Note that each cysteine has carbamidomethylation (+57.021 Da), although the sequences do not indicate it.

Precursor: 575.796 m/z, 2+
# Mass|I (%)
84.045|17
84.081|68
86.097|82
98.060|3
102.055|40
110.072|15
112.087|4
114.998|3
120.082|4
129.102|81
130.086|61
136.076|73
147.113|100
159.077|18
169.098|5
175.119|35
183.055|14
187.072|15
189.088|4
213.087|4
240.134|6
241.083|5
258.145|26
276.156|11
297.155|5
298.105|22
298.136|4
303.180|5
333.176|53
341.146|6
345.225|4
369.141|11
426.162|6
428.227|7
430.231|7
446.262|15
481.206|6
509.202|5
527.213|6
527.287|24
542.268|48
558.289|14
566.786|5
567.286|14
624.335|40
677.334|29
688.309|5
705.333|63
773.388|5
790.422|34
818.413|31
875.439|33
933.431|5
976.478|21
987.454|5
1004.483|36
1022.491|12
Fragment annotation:
84.045  E-18 immonium
84.081  K-17 immonium
86.097  L/I immonium
102.055  E immonium
112.087  R-17 immonium
129.102  y1-18
130.086  y1-17
136.076  Y immonium
147.113  y1
159.077  internal-GE-28
187.072  internal-GE
258.145  y2-18
276.156  y2
333.176  y3
428.227  b4
446.262  y4
542.268  b5
566.786  precursor-18^2
567.286  precursor-17^2
677.334  a6
688.309  b6-17
705.333  b6
790.422  a7
818.413  b7
875.439  b8
976.478  y9-18
987.454  b9-17
1004.483  b9
Match: RAAENYLGEK
Confidence: confident
Other candidates: -
Elemental formula: C49H79N15O17 | Monoisotopic mass: 1149.5778 Da | Cleavages seen: 6 of 9 | Protein: Chaperone protein DnaK (dnaK, A0AAE6KSK2) | Neutral mass: 1149.577 Da

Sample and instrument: The biological material was derived from Myxococcus xanthus DK 1622. Sample conditions: strain: DK1622 derivative. Peptides were generated by digestion with trypsin. Data were collected on Q Exactive.